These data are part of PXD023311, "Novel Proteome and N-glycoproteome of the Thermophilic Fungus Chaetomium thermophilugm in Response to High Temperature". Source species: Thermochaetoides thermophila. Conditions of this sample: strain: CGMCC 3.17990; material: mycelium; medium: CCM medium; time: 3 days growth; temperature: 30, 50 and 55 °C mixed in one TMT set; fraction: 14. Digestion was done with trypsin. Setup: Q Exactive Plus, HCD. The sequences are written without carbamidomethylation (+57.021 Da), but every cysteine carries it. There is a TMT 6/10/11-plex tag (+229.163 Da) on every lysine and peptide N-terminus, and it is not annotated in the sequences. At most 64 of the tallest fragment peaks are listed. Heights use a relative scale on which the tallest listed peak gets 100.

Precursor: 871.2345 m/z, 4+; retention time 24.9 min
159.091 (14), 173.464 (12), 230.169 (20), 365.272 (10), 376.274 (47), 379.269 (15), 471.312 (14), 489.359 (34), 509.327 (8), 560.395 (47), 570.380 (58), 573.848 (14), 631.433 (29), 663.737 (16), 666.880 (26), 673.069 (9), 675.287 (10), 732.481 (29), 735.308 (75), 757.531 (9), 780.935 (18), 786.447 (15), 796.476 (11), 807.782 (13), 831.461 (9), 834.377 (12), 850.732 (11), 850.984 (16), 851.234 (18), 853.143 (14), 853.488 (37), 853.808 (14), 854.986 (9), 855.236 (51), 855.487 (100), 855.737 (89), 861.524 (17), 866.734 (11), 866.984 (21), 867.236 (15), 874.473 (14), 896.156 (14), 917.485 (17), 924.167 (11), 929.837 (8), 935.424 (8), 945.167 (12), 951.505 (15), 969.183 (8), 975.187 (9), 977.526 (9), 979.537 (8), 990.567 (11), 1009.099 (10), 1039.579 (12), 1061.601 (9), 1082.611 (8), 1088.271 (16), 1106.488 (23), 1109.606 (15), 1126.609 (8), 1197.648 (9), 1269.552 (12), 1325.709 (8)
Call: GKIPYEADLDKVM(+15.99)AGEAEETAAIK
Est. probability: 99%
Competing matches: nothing close
PTMs: oxidation on M13; Monoisotopic mass: 3480.9197 Da; Bond coverage: 15 of 23; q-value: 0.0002; Protein match: 2-nitropropane dioxygenase-like protein (CTHT_0038630, G0S8M6); Residues the ladder does not order: G1-I3, P4-Y5, A7-D8, L9-D10, K11-V12, A14-E16
Fragment matches:
- parent-CH4SO++++ iso1, 855.487
- parent-CH4SO++++ iso2, 855.737
- parent-CH4SO++++, 855.236
- y3, 560.395
- y1, 376.274
- y2, 489.359
- y5, 732.481
- y4, 631.433
- b8++, 666.880
- parent-NH3++++, 866.984
- intact tag, 230.169
- b10++, 780.935
- b19+++, 917.485
- y6, 861.524
- b3++, 379.269
- parent-NH3++++ iso1, 867.236
- b18+++, 874.473
- b6++, 573.848
- b16+++, 807.782
- parent-H2O++++, 866.734
- y7, 990.567
- b12++, 1009.099
- b17+++, 831.461
- b3, 757.531
- y8, 1061.601
- b12+++, 673.069
- b5++, 509.327
- b13++, 1082.611